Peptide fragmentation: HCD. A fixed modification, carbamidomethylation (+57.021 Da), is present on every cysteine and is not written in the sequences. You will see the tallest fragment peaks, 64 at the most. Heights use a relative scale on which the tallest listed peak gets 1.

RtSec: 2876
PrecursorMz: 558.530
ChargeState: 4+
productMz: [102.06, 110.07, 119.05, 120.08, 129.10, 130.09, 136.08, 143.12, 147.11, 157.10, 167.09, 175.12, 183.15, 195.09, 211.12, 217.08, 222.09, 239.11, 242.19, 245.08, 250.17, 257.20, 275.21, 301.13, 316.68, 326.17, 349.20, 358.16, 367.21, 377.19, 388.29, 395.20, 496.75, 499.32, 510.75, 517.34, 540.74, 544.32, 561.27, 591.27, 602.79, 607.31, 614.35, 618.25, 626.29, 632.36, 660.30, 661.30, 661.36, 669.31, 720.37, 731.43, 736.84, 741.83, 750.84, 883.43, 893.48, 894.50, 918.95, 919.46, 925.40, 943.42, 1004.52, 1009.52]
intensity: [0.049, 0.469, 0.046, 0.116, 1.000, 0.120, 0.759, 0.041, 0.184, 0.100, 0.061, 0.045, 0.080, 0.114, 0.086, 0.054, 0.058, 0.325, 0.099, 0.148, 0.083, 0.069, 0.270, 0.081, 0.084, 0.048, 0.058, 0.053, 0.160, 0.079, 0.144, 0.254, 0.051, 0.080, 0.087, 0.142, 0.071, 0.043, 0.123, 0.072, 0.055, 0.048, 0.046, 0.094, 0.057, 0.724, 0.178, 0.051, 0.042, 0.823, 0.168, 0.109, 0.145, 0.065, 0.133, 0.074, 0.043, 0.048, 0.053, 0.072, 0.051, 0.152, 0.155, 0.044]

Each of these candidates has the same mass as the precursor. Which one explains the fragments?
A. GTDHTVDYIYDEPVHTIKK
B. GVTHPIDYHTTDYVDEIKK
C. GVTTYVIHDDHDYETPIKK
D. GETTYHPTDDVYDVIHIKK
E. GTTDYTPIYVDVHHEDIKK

B
Count the b and y ions that match: 3 for A, 18 for B, 4 for C, 3 for D and 5 for E.

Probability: 99%
Interpreted peaks:
mz,ion
102.06,Imm-E
110.07,Imm-H
129.10,a2+
130.09,y1-NH3+
136.08,Imm-Y
147.11,y1+
157.10,b2+
211.12,internal TH-CO
217.08,internal TD
239.11,internal TH
242.19,internal IK
245.08,internal DE
250.17,y4-H2O++
257.20,y2-H2O+
275.21,y2+
301.13,internal YH
316.68,y5++
326.17,internal PID
358.16,internal DEI
367.21,a4+
377.19,b4-H2O+
388.29,y3+
395.20,b4+
496.75,y8-NH3++
499.32,y4-H2O+
510.75,b9++
517.34,y4+
561.27,b10++
602.79,b11-H2O++
614.35,y5-H2O+
626.29,internal PIDYH
632.36,y5+
660.30,b12-H2O++
669.31,b12++
720.37,b7+
731.43,y6+
741.83,b13-H2O++
750.84,b13++
883.43,b8+
894.50,y7+
918.95,y15++
919.46,y15++ iso1
1009.52,y8+